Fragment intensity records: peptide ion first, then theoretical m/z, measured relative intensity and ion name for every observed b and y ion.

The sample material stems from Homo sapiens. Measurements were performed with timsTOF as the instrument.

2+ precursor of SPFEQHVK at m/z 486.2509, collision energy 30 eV
246.181 48 y2
383.240 24 y3
511.299 26 y4
640.341 100 y5
726.321 25 b6
787.410 50 y6
825.389 5 b7
884.462 24 y7

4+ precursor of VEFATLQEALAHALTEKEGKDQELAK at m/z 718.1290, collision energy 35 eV
229.118 29 b2
376.187 100 b3
444.743 52 y8²⁺
460.277 33 y4
588.335 6 y5
744.899 26 y13²⁺
780.417 43 y14²⁺
789.414 13 b7
848.947 88 y15²⁺
884.465 28 y16²⁺
941.007 26 y17²⁺
976.526 45 y18²⁺
1017.521 16 y9
1041.047 53 y19²⁺
1105.077 26 y20²⁺

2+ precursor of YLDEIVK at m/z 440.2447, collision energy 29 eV
246.181 20 y2
277.155 23 b2
359.265 34 y3
392.182 21 b3
488.308 27 y4
521.224 32 b4
603.335 100 y5
716.419 25 y6

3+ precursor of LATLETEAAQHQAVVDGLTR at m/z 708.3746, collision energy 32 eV
399.260 40 b4
528.303 80 b5
561.299 58 y5
647.325 100 b12²⁺
660.367 11 y6
683.365 42 y13²⁺
732.378 74 b14²⁺
747.887 21 y14²⁺
759.436 46 y7
798.410 93 y15²⁺
830.473 33 y8
862.932 81 y16²⁺
919.474 24 y17²⁺
958.532 69 y9
969.998 47 y18²⁺
1005.516 52 y19²⁺
1095.591 54 y10
1223.649 66 y11

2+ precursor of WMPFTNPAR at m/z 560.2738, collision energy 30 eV
318.127 70 b2
457.252 90 y4
558.299 100 y5
705.368 41 y6
802.421 96 y7
933.461 43 y8

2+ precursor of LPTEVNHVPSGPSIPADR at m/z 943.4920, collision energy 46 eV
458.236 48 y4
654.346 100 b6
791.405 30 b7
890.473 26 b8
996.511 39 y10

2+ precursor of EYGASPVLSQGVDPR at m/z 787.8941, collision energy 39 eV
272.172 48 y2
293.113 37 b2
350.135 46 b3
508.204 100 b5
543.289 43 y5
671.347 11 y6
758.379 79 y7
817.409 30 b8
871.463 18 y8
970.532 26 y9
1067.584 16 y10

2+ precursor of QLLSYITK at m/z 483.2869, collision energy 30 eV
248.160 58 y2
361.245 93 y3
524.308 49 y4
605.329 58 b5
611.340 66 y5
724.424 87 y6
819.461 64 b7
837.508 100 y7

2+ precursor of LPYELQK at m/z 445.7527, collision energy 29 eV
211.144 30 b2
275.171 15 y2
374.207 21 b3
388.255 35 y3
503.250 45 b4
517.298 42 y4
616.334 18 b5
680.361 100 y5
777.414 46 y6

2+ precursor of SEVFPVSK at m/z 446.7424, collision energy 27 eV
217.082 69 b2
234.145 48 y2
316.150 46 b3
333.213 37 y3
430.266 100 y4
577.334 95 y5
676.403 50 y6
746.372 39 b7
805.445 41 y7

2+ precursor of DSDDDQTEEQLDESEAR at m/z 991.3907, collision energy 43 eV
433.120 66 b4
462.231 94 y4
548.147 90 b5
777.253 100 b7
1306.576 37 y11

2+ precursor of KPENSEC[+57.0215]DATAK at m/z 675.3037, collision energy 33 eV
505.262 100 y5
685.315 12 b6
881.367 52 y8
1031.410 27 b9
1124.452 29 y10
1221.505 78 y11

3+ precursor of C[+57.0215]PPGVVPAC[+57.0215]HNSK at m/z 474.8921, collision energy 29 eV
348.188 50 y3
407.187 57 y7²⁺
412.165 48 b4
485.247 62 y4
511.233 100 b5
534.766 66 y10²⁺
610.302 50 b6
631.819 51 y12²⁺
645.277 26 y5
707.354 24 b7
716.314 16 y6
813.367 54 y7
912.436 36 y8

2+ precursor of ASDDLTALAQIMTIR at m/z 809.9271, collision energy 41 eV
389.130 89 b4
389.251 31 y3
502.214 30 b5
520.291 49 y4
603.262 51 b6
633.375 41 y5
674.299 71 b7
761.434 79 y6
787.383 48 b8
832.471 100 y7
858.420 71 b9
945.555 67 y8
1016.592 68 y9
1117.640 50 y10